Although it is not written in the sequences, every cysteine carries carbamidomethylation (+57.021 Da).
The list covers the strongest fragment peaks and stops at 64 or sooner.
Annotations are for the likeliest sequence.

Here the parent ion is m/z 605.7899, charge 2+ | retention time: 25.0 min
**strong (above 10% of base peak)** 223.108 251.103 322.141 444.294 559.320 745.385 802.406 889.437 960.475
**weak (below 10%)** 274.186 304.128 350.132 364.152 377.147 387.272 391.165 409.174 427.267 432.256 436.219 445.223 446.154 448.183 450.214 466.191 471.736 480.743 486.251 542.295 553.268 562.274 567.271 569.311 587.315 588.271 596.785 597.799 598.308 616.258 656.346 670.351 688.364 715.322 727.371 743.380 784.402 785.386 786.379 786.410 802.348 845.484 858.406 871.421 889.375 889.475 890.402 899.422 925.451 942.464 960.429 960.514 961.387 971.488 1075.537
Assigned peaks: 274.186: y2 | 387.272: y3 | 444.294: y4 | 559.320: y5 | 688.364: y6 | 745.385: y7 | 802.406: y8 | 889.437: y9 | 445.223: y9^2 | 960.475: y10 | 480.743: y10^2 | 562.274: y11^2 | 251.103: b2 | 322.141: b3 | 409.174: b4 | 466.191: b5 | 427.267: y4-17 | 542.295: y5-17 | 670.351: y6-18 | 727.371: y7-18 | 784.402: y8-18 | 785.386: y8-17 | 871.421: y9-18 | 436.219: y9-18^2 | 942.464: y10-18 | 471.736: y10-18^2 | 553.268: y11-18^2 | 304.128: b3-18 | 391.165: b4-18 | 448.183: b5-18 | 223.108: a2 | 596.785: p-18^2
Top candidate: SYASGGEDGLVR (0.99)
Mods: none
Formula: C50H79N15O20
Calculated mass: 1209.5626 Da
Share of listed intensity explained: 85%
Bond coverage: 10 of 11
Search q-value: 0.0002
Observed mass: 1209.565 Da
Stretches of unproven order: V11-R12

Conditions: Derived from Adineta vaga. The proteins had been digested by trypsin. MS instrument: timsTOF Pro.